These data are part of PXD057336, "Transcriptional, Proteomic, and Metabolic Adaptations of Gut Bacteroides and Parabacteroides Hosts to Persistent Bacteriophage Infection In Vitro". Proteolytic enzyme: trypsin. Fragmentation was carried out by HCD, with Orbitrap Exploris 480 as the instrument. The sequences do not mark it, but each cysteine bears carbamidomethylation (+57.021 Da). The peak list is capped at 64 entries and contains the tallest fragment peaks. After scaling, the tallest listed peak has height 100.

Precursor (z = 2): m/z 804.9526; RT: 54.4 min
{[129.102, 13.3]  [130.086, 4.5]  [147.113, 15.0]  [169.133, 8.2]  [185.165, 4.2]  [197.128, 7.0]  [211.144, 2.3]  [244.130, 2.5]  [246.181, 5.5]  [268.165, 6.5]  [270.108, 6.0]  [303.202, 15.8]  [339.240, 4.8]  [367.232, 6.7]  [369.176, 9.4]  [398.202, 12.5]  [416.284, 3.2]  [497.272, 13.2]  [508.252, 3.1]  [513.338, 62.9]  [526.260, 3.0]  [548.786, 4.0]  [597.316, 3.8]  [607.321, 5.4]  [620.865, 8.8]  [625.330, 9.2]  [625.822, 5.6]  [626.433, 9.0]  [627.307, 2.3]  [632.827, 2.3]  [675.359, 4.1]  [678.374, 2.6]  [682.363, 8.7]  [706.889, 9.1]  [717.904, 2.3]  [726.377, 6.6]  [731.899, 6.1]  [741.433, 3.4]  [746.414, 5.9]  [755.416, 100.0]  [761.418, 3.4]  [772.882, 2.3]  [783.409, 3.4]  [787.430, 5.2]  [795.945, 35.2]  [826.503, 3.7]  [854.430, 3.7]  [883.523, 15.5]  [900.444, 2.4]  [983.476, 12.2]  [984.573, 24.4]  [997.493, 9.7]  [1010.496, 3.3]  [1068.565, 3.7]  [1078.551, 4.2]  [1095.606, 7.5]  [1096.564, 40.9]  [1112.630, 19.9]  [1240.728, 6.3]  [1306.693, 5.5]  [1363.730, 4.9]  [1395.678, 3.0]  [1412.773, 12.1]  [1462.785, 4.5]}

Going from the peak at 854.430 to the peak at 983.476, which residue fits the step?
The separation is 129.046, consistent with glutamate (E) at residue mass 129.043.

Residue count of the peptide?
Residues: 16.

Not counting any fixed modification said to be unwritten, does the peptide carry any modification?
No, nothing to report.

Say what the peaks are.
y1 = 147.113 | y2 = 246.181 | y3 = 303.202 | y4 = 416.284 | y5 = 513.338 | y8 = 826.503 | y9 = 883.523 | y10 = 984.573 | y11 = 1112.630 | y12 = 1240.728 | y12(2+) = 620.865 | y13(2+) = 678.374 | y14 = 1412.773 | y14(2+) = 706.889 | y15(2+) = 755.416 | b2 = 197.128 | b4 = 369.176 | b5 = 497.272 | b6 = 625.330 | b7 = 726.377 | b9 = 854.430 | b10 = 983.476 | b11 = 1096.564 | b11(2+) = 548.786 | b12(2+) = 597.316 | b13 = 1306.693 | b14 = 1363.730 | b14(2+) = 682.363 | b15 = 1462.785 | b15(2+) = 731.899 | y1-H2O = 129.102 | y1-NH3 = 130.086 | y11-NH3 = 1095.606 | y15-H2O(2+) = 746.414 | b6-H2O = 607.321 | b11-H2O = 1078.551 | a2 = 169.133 | a11 = 1068.565 | precursor-H2O(2+) = 795.945 | internal IP = 211.144 | internal DK = 244.130 | internal PLG = 268.165 | internal PGD = 270.108 | internal PLGV = 367.232 | internal PGDK = 398.202 | internal PGDKQ = 526.260 | internal PGDKQT = 627.307

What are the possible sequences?
* VPGDKQTGAEIPLGVK [firm, 99%]